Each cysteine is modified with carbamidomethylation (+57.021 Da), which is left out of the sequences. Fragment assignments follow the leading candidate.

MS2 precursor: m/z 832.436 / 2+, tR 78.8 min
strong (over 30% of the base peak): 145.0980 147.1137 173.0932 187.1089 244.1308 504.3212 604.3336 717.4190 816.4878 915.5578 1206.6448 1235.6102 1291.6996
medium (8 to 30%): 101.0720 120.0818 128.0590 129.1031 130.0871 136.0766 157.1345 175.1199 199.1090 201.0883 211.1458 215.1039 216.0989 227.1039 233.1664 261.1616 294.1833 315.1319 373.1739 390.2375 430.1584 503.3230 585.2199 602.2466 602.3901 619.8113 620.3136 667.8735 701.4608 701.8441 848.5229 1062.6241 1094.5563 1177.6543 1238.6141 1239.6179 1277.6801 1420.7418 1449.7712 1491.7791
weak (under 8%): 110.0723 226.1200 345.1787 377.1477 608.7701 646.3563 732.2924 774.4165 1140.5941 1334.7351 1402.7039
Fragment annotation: y5 (604.3336), y6 (717.4190), y7 (816.4878), y8 (915.5578), y9 (1062.6241), y10 (1177.6543), y11 (1291.6996), y11^2+ (646.3563), y12 (1420.7418), y13 (1491.7791), b2 (173.0932), b3 (244.1308), b4 (373.1739), b6 (602.2466), y2-H2O (215.1039), b3-H2O (226.1200), b6-NH3 (585.2199), b7-NH3 (732.2924), a2 (145.0980), a4 (345.1787), int(AE) (201.0883), int(AEN) (315.1319), int(NDF) (377.1477), int(AEND) (430.1584), imm(F) (120.0818)
Leading candidate: TAAENDFVVLKKDVD
Confidence: 99%
Formula: C73H118N18O26
Share of listed intensity explained: 52%
Protein: Keratin, type II cytoskeletal 4 (KRT4, P19013)
Organism: Homo sapiens
Precursor neutral mass: 1662.857 Da

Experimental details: This sample is of Homo sapiens origin. The sample: material: saliva; clinical group: healthy. The method of fragmentation was HCD.